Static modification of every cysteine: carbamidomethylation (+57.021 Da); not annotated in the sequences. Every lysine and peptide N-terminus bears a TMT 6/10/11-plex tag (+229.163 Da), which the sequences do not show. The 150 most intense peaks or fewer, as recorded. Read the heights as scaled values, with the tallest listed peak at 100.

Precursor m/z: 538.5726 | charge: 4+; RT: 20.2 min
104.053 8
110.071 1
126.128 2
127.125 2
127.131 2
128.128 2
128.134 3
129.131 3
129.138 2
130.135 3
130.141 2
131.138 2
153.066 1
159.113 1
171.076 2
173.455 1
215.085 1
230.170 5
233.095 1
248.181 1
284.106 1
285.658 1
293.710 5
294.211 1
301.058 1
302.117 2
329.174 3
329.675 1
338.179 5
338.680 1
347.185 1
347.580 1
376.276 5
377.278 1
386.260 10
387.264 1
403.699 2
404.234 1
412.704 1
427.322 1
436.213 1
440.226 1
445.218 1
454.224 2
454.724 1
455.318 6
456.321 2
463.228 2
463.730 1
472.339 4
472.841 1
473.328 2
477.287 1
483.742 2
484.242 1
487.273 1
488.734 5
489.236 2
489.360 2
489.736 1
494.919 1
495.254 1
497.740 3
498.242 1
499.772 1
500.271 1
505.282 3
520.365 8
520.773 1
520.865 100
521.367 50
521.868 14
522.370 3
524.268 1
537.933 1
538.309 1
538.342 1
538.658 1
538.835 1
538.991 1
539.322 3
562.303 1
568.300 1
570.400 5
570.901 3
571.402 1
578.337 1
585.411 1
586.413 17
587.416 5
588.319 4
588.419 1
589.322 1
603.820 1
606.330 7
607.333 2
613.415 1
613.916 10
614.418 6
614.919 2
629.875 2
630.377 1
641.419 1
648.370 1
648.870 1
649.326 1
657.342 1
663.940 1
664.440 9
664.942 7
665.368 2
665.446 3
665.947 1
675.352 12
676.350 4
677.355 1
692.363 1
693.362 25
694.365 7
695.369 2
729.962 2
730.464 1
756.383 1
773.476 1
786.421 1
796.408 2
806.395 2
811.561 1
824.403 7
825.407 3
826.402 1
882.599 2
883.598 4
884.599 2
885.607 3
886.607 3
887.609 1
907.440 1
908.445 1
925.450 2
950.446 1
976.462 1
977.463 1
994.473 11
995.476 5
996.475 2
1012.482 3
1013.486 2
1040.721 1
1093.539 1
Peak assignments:
imm. M	104.053
tag reporter	126.128
tag reporter	127.125
tag reporter	127.131
tag reporter	128.128
tag reporter	128.134
tag reporter	129.131
tag reporter	129.138
tag reporter	130.135
tag reporter	130.141
tag reporter	131.138
int. MT-H2O	215.085
intact tag	230.170
int. MT	233.095
y3++	293.710
y3++ 13C	294.211
y5+++	347.580
y1+	376.276
y1+ 13C	377.278
b2+	404.234
int. PK-CO	427.322
int. PK	455.318
int. PK 13C	456.321
y4++	472.339
y4++ 13C	472.841
a3+	477.287
b3-H2O+	487.273
y2+	489.360
b3+	505.282
y5++	520.865
y5++ 13C	521.367
y5++ 13C2	521.868
y5++ 13C3	522.370
y6++	570.400
y6++ 13C	570.901
y6++ 13C2	571.402
a4+	578.337
y3+	586.413
y3+ 13C	587.416
b4-H2O+	588.319
y3+ 13C2	588.419
b4-H2O+ 13C	589.322
b4+	606.330
b4+ 13C	607.333
y7++	613.916
y7++ 13C	614.418
y7++ 13C2	614.919
int. SVPK	641.419
y8++	664.440
y8++ 13C	664.942
a5+	665.368
y8++ 13C2	665.446
y8++ 13C3	665.947
b5-H2O+	675.352
b5-H2O+ 13C	676.350
b5-H2O+ 13C2	677.355
b5+	693.362
b5+ 13C	694.365
b5+ 13C2	695.369
y9++	729.962
y9++ 13C	730.464
y10++	773.476
a6+	796.408
b6-H2O+	806.395
b6+	824.403
b6+ 13C	825.407
b7-H2O+	907.440
b7-H2O+ 13C	908.445
b7+	925.450
b8-H2O+	994.473
b8-H2O+ 13C	995.476
b8-H2O+ 13C2	996.475
b8+	1012.482
b8+ 13C	1013.486
y5+	1040.721
b9-H2O+	1093.539
Plausible peptides:
1) SSTTSMTSVPKPLK [99%]
Mods: only the fixed ones
Calculated monoisotopic mass: 2150.2589 Da
Precursor mass error: +1.1 ppm
Cleavages seen: 12 of 13
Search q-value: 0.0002
Source protein: 26S proteasome non-ATPase regulatory subunit 2 (PSMD2, Q13200)
Position in protein: 84-97
Species: Homo sapiens
Order not fixed by the main ion series: S1-S2

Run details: The analysed material came from Homo sapiens. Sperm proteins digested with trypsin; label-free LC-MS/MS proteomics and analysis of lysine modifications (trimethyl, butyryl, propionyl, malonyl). The sample: material: sperm from semen; clinical group: normal. The digest was prepared with trypsin. Spectra from Orbitrap Fusion, fragmentation method HCD.